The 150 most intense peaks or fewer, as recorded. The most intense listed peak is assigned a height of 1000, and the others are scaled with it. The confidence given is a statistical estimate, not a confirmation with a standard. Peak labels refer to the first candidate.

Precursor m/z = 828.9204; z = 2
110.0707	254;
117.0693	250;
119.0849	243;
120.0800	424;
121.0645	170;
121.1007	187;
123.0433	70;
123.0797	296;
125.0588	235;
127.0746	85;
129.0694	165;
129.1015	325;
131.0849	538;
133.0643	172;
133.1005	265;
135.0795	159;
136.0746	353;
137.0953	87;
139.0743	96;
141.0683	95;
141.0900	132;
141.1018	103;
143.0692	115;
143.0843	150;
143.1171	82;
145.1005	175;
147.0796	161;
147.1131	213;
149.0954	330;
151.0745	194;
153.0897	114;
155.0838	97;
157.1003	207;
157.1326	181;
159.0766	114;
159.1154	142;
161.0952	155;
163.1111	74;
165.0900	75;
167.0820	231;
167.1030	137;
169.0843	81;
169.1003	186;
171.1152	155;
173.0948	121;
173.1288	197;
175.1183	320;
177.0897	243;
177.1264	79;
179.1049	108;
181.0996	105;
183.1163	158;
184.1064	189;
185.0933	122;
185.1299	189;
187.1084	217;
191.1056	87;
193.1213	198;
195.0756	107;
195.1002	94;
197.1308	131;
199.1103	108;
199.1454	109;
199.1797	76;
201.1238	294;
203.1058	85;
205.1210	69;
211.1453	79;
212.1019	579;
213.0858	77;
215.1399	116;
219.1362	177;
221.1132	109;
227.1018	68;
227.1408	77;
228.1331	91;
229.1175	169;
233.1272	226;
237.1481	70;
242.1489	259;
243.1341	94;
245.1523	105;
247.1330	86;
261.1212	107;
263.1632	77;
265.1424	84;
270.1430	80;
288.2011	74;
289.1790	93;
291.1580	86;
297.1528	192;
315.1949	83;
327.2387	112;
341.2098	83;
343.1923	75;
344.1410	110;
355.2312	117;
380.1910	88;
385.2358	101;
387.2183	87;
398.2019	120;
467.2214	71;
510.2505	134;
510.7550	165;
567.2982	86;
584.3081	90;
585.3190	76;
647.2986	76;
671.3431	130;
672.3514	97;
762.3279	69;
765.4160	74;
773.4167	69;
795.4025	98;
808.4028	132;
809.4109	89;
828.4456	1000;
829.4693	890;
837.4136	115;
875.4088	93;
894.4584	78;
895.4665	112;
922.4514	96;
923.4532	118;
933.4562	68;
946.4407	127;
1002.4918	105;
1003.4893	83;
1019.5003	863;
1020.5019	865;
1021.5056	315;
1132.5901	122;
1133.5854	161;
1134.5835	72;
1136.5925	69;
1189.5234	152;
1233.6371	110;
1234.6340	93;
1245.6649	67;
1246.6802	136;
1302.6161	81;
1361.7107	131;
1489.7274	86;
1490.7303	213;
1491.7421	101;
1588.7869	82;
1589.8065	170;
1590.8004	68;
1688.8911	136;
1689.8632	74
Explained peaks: 147.1131 [y1 +K], 647.2986 [y6], 762.3279 [y7 +D], 875.4088 [y8 +L], 946.4407 [y9 +A], 1189.5234 [y11 +NE], 1302.6161 [y12 +I], 185.1299 [b2 +AI], 242.1489 [b3 +G], 355.2312 [b4 +L], 129.1015 [y1-H2O], 765.4160 [b8-NH3], 157.1326 [a2], 327.2387 [a4]
Candidate peptides:
1) AIGLINEALDEGDAQK [0.55]
Precursor neutral mass: 1655.826 Da

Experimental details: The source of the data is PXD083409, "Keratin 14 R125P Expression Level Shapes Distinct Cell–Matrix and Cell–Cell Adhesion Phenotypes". The sample was taken from Homo sapiens. Sample details: material: integrin adhesion complexes from keratinocytes; time: 72 h culture; extract: DTBP-crosslinked integrin adhesion complex isolation, in-gel trypsin digestion. Enzyme used for proteolysis: trypsin. Data were collected on Q Exactive HF.